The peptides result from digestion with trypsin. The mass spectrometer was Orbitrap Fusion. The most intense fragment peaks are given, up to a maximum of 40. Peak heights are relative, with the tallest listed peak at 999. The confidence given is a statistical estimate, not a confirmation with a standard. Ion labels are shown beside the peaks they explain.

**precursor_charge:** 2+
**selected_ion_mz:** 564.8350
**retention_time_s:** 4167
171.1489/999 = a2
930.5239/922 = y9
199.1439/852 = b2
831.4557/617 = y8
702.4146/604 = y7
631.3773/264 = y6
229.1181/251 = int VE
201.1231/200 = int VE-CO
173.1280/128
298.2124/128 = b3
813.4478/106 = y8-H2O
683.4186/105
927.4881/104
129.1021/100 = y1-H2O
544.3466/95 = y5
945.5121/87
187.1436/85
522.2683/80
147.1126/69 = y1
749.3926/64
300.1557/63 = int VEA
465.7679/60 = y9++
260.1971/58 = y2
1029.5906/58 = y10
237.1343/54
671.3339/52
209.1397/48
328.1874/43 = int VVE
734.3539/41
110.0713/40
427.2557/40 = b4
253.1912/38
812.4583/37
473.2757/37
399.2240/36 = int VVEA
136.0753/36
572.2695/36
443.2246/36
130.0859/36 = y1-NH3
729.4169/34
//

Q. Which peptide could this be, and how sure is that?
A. VVVEASGNIIK 0.99